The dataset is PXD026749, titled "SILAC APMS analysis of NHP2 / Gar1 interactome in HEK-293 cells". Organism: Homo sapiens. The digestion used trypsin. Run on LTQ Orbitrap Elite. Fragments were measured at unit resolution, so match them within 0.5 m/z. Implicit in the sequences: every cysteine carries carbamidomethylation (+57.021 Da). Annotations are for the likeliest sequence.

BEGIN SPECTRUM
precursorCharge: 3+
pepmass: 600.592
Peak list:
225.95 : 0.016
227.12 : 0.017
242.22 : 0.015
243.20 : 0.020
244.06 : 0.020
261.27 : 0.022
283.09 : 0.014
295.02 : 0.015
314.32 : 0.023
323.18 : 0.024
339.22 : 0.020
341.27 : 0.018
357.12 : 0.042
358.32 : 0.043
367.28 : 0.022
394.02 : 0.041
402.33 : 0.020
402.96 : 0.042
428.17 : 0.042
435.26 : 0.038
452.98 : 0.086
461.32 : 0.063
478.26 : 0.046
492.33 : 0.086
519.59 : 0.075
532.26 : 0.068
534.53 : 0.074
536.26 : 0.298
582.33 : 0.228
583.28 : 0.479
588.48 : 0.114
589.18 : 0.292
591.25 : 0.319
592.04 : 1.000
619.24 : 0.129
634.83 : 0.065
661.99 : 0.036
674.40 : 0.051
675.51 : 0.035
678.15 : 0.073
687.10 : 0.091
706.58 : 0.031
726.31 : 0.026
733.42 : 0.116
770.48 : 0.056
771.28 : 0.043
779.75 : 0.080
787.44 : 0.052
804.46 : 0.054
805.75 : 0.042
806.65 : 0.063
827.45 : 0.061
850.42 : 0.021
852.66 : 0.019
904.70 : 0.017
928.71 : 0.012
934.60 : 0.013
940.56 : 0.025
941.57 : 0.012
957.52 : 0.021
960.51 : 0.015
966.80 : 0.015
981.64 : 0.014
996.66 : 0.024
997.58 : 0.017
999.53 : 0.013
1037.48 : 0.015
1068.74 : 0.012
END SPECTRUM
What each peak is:
y2 +ER(+10.01)	314.32
y3 +M(+15.99)	461.32
y4 +A	532.26
y5 +S	619.24
y6 +N	733.42
y6²⁺	367.28
y7 +A	804.46
y12²⁺	687.10
b3 +GNA	243.20
b5 +GQ	428.17
b12²⁺	591.25
y7-NH3	787.44
b12-H2O²⁺	582.33
Ranked matches:
  GNAGQSNYGFANSAM(+15.99)ER(+10.01) | 0.99
Formula: C66[13C]6H108N20[15N]4O28S
Explained intensity: 24%
Bond coverage: 8 of 16
Protein's organism: Homo sapiens
Precursor neutral mass: 1798.754 Da
Order not shown by the fragments: G1-A3, G4-Q5, S6-F10, E16-R17